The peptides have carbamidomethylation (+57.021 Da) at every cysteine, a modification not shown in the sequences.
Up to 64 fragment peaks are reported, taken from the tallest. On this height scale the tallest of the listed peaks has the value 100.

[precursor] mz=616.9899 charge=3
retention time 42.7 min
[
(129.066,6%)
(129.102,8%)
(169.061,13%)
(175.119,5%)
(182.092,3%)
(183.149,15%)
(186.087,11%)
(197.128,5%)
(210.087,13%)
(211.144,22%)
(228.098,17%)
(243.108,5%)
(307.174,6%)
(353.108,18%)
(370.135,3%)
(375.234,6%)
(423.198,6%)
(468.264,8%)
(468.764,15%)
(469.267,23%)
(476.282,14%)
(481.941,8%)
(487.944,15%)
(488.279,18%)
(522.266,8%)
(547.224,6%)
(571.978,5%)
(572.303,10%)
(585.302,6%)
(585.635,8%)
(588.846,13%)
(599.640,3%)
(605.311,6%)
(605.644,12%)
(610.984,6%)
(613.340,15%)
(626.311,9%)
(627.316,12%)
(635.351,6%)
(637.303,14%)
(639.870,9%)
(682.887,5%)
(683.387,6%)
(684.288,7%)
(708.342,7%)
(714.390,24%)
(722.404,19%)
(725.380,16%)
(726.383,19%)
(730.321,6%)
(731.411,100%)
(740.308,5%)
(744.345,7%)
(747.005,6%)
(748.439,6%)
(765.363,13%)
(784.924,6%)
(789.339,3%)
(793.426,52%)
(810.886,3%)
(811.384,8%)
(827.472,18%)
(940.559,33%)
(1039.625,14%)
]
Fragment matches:
ion	m/z
y1	175.119
y3	375.234
y4	476.282
y5	613.340
y5^2+	307.174
y6	714.390
y7	827.472
y8	940.559
y9	1039.625
y10^2+	588.846
y12^2+	682.887
y13^2+	731.411
y13^3+	487.944
b2	228.098
y13-18^2+	722.404
b2-18	210.087
precursor-18^3+	610.984
internal-PSTH	423.198
internal-PSTHV	522.266
internal-PSTHVL	635.351
y13^3+ 13C	488.279
y12^2+ 13C	683.387
Proposed sequence: [Acetyl]-QGCPSTHVLLTHTISR, probability 90%
PTMs: acetylation on the N-terminus
Calculated monoisotopic mass: 1847.9312 Da
Mass error: +9.0 ppm
Intensity explained: 46%
Protein match: Tumor necrosis factor (TNF, P01375)
Position in protein: 143-158
Neutral mass: 1847.948 Da

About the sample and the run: Source species: Homo sapiens. Conditions of this sample: strain: A549; material: cells; treatment: TNF-alpha; extract: FLAG-TNF receptor complex pull-down, in-gel digestion; method: SILAC labelling; fraction: 8. Fragmentation was done with HCD.